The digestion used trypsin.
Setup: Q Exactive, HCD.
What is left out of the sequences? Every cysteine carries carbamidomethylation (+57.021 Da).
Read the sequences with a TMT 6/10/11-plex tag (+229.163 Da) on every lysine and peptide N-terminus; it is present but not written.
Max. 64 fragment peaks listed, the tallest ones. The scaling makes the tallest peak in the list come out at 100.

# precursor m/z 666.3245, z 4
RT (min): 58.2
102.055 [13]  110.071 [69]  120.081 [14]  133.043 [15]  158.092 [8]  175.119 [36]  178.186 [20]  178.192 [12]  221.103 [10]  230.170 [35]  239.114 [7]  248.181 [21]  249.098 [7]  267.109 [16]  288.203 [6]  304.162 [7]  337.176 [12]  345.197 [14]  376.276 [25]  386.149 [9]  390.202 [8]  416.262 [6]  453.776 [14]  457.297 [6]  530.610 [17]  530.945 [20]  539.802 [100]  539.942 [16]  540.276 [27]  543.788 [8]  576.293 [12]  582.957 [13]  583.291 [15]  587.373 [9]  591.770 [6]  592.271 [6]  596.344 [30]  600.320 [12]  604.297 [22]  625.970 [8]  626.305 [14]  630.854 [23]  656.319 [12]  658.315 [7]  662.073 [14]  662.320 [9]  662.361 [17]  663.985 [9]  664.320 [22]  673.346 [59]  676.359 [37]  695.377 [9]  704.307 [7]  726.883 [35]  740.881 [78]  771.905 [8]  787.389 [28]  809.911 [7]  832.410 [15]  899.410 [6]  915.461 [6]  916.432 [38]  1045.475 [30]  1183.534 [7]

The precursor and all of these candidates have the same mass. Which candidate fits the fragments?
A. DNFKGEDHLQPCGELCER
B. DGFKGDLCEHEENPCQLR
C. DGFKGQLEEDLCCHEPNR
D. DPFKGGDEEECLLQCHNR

B = DGFKGDLCEHEENPCQLR. Looking at matched b and y ions, we get 3 for A, 20 for B, 3 for C and 2 for D.

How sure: very strong
Ions assigned: 102.055 -> immonium E | 110.071 -> immonium H | 120.081 -> immonium F | 133.043 -> immonium C(cam) | 158.092 -> y1-NH3 | 175.119 -> y1 | 230.170 -> intact tag | 239.114 -> int. EH-CO | 249.098 -> int. EH-H2O | 267.109 -> int. EH | 288.203 -> y2 | 337.176 -> y5(2+) | 345.197 -> b1 | 386.149 -> int. PCQ | 416.262 -> y3 | 453.776 -> b4(2+) | 539.802 -> b6(2+) | 539.942 -> b10(3+) | 540.276 -> b10(3+) iso1 | 576.293 -> y4 | 582.957 -> b11(3+) | 583.291 -> b11(3+) iso1 | 591.770 -> y9(2+) | 592.271 -> y9(2+) iso1 | 596.344 -> b7(2+) | 625.970 -> b12(3+) | 626.305 -> b12(3+) iso1 | 656.319 -> y5-NH3 | 662.073 -> p-NH3(4+) | 662.320 -> p-NH3(4+) iso1 | 663.985 -> b13(3+) | 673.346 -> y5 | 676.359 -> b8(2+) | 740.881 -> b9(2+) | 787.389 -> y6 | 899.410 -> y7-NH3 | 916.432 -> y7 | 1045.475 -> y8